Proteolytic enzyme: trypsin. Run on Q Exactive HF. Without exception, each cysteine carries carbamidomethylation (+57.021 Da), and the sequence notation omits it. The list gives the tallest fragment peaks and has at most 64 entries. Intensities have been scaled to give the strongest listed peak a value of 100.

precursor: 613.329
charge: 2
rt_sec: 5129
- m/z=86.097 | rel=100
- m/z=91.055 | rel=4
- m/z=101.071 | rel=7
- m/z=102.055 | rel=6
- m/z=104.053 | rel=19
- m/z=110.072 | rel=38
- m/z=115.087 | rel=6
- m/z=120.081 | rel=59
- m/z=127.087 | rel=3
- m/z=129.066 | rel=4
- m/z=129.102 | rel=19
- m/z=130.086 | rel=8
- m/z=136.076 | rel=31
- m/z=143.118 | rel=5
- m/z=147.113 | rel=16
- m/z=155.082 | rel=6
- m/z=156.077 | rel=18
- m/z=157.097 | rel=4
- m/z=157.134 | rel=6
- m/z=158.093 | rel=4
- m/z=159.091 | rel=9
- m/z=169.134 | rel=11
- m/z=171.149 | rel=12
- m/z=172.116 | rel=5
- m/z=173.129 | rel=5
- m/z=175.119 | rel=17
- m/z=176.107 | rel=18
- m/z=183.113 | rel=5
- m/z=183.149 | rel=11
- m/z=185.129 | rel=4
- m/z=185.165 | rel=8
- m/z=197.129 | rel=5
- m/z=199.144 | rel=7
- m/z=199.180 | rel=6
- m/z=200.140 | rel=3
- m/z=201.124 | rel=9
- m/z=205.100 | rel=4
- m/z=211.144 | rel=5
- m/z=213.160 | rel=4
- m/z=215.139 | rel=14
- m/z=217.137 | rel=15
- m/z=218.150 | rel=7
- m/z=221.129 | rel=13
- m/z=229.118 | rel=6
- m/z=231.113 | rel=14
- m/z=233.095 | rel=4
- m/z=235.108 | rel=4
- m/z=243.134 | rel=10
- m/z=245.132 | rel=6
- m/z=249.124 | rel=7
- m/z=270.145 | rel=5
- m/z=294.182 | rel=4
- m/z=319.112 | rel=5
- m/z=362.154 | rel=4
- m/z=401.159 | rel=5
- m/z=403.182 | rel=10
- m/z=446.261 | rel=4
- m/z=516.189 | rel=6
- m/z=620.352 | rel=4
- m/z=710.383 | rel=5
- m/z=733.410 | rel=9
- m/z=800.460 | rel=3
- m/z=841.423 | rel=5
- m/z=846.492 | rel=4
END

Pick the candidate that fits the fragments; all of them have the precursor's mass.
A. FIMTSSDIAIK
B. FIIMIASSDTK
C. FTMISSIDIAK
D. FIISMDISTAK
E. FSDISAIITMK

C, which is FTMISSIDIAK. For the b and y ions, the match counts are 2 for A, 1 for B, 6 for C, 2 for D and 2 for E.

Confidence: near certain
Annotated peaks: y1 at 147.113; y2 at 218.150; y4 at 446.261; y7 at 733.410; y8 at 846.492; b2 at 249.124; y1-H2O at 129.102; y1-NH3 at 130.086; y2-H2O at 200.140; y2-NH3 at 201.124; b2-H2O at 231.113; b3-H2O at 362.154; a2 at 221.129; internal SSID at 403.182; immonium L/I at 86.097; immonium M at 104.053; immonium F at 120.081